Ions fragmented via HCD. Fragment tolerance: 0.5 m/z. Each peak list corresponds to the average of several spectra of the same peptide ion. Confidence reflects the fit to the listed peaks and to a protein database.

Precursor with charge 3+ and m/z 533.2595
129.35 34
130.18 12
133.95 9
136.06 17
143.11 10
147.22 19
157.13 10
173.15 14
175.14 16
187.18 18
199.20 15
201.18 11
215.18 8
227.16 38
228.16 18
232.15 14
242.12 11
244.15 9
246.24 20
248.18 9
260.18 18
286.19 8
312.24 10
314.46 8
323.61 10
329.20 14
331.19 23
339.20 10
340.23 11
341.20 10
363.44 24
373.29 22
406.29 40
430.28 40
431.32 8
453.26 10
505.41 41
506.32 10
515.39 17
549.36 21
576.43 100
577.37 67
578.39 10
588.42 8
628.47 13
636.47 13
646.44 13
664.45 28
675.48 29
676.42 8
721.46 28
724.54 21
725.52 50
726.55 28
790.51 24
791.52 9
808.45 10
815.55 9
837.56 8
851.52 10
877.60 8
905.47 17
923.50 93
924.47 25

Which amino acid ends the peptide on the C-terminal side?
Lysine, written K.

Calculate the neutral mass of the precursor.
In daltons, 1596.757, from (m/z − 1.00728) × 3.

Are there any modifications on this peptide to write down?
Yes - carbamidomethylation on C13.

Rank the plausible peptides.
1) RTDGFSGSDVAVC(cam)VK (99%)

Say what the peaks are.
a1 or y1-H2O 129.35
y1 147.22
b3++ 187.18
y2 246.24
b3 373.29
y3 406.29
b4 430.28
b4 isotope 431.32
y4 505.41
y4 isotope 506.32
a5 549.36
y5 576.43
b6-H2O 646.44
b6 664.45
y6 675.48
y6 isotope 676.42
b7 or y14++ 721.46
y7 790.51
y7 isotope 791.52
b8 808.45
y8 877.60
b9-H2O 905.47
b9 923.50
b9 isotope 924.47

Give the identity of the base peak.
m/z 576.43 corresponds to y5, i.e. the last 5 residues (AVCVK), charge 1+.